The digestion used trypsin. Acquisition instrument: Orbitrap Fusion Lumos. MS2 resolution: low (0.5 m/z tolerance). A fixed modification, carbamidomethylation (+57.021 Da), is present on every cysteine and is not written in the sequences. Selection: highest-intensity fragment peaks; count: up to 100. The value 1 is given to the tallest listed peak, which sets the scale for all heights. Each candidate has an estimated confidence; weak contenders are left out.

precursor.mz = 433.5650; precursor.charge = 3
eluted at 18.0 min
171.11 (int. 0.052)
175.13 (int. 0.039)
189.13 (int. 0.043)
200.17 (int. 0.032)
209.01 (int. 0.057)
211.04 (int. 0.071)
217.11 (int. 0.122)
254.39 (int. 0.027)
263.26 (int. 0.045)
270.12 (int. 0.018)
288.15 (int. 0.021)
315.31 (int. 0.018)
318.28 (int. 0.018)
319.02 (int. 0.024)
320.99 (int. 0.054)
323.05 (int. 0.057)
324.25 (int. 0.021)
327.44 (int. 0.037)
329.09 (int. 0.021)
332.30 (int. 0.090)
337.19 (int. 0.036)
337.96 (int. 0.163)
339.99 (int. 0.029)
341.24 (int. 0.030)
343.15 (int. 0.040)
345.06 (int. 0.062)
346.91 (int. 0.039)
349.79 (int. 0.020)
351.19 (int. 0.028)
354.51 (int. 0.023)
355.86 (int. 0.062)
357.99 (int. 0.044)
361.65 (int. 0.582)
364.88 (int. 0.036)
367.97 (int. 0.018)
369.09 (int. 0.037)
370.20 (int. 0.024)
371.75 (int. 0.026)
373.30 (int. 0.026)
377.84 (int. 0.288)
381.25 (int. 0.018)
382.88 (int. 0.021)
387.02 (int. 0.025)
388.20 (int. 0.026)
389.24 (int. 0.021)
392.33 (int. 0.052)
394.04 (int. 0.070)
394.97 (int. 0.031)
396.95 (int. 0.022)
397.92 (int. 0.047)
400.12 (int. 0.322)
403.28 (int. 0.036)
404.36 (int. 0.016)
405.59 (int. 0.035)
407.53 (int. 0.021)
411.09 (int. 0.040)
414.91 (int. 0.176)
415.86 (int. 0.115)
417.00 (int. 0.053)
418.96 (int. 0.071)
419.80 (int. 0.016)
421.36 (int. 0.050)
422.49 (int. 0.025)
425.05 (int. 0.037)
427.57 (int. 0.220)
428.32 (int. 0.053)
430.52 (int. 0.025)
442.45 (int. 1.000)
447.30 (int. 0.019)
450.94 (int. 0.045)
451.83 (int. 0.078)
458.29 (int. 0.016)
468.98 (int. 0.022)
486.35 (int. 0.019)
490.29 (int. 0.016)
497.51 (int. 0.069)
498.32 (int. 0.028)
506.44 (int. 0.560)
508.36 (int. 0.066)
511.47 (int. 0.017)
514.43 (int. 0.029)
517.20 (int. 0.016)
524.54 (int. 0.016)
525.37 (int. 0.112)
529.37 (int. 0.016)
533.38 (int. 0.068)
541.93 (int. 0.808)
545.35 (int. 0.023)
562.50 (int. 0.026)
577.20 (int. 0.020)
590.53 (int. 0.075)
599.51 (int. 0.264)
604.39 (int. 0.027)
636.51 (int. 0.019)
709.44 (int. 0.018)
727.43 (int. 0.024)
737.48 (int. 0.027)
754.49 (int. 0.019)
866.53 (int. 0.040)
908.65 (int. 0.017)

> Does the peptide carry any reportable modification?
No, none to report.

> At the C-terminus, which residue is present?
R, arginine.

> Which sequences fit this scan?
TDAKETQPPRR - confident, 99%

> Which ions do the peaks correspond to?
y1 at 175.13; a2 at 189.13; b2 at 217.11; b3 at 288.15; y8-H2O³⁺ or y8-NH3³⁺ at 332.30; y8³⁺ at 337.96; y9³⁺ at 361.65; y6²⁺ at 377.84; y10³⁺ at 400.12; y7²⁺ at 442.45; y8²⁺ at 506.44; y4 at 525.37; y9²⁺ at 541.93; b5 at 545.35; y10²⁺ at 599.51

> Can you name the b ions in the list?
b2, b3 and b5.